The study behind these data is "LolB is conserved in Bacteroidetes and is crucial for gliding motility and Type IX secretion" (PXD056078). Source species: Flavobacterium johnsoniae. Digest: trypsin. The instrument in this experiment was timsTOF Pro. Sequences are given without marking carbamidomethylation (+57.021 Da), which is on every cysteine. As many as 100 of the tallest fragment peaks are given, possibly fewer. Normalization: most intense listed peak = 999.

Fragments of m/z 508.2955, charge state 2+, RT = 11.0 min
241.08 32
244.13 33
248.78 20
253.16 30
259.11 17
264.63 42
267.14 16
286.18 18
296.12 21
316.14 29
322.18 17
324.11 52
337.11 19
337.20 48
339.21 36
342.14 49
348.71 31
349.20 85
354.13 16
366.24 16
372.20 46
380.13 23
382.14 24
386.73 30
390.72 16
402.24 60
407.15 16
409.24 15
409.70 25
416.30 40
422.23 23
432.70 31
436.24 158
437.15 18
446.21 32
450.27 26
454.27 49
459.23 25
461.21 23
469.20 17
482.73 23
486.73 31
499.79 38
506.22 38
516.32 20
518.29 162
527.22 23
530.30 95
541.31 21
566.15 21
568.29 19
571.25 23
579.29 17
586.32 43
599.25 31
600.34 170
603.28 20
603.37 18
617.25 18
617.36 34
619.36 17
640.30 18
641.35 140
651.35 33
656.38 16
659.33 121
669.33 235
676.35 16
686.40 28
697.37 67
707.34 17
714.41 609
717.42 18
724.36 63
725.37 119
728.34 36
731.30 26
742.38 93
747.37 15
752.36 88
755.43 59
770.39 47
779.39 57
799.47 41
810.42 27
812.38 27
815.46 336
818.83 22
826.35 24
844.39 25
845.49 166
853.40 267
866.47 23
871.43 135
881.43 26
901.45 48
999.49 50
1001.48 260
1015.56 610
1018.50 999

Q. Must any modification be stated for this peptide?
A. Modifications to report: none.

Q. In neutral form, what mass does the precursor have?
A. 1014.576 Da, calculated as (m/z − 1.00728) × 2.

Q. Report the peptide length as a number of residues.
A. It has 9 residues.

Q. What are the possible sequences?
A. SLTPVKENK 0.98

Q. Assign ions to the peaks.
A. 244.13: y2-NH3 | 349.20: y6-NH3 2+ | 518.29: y4 | 617.36: y5 | 714.41: y6 | 755.43: b7 | 815.46: y7

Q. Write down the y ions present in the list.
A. y4, y5, y6 and y7.

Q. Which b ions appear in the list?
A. b7.

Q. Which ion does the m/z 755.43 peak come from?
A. The peak at m/z 755.43 belongs to b7, i.e. the first 7 residues (SLTPVKE), charge 1+.

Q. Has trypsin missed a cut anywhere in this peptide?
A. 1 missed: after K6.